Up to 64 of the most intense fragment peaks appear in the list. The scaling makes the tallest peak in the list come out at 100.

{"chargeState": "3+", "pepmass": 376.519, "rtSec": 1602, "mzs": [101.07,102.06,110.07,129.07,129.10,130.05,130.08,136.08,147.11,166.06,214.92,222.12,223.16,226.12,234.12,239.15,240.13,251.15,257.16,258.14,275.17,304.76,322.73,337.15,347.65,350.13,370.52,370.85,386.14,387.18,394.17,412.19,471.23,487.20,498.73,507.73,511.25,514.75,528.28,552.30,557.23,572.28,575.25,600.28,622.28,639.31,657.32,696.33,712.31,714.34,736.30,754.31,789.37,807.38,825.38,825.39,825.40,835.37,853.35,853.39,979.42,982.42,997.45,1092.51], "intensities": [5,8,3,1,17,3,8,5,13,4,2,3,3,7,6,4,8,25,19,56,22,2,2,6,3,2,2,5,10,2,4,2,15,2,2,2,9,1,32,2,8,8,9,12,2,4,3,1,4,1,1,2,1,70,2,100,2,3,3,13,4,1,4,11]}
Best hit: LHYGEN[Ammonia-loss]GVQK
ID confidence: 70%
Fragment annotation: 147.11 -> y1, 275.17 -> y2, 528.28 -> y5, 657.32 -> y6, 714.34 -> y7, 507.73 -> y9^2+, 251.15 -> b2, 471.23 -> b4, 600.28 -> b5, 754.31 -> b7, 853.39 -> b8, 129.10 -> y1-H2O, 130.08 -> y1-NH3, 257.16 -> y2-H2O, 258.14 -> y2-NH3, 511.25 -> y5-NH3, 639.31 -> y6-H2O, 696.33 -> y7-H2O, 498.73 -> y9-H2O^2+, 736.30 -> b7-H2O, 835.37 -> b8-H2O, 223.16 -> a2, 572.28 -> a5, 825.39 -> a8, 370.52 -> p-H2O^3+, 370.85 -> p-NH3^3+, 350.13 -> internal-YGE, 101.07 -> imm Q, 102.06 -> imm E, 110.07 -> imm H, 136.08 -> imm Y

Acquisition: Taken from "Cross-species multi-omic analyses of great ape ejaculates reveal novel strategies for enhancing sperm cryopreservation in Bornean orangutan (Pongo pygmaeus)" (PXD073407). Species in the dataset: Pan troglodytes and Pongo pygmaeus. The sample: material: seminal plasma. Proteins were proteolysed with trypsin. These spectra were measured on Orbitrap Fusion.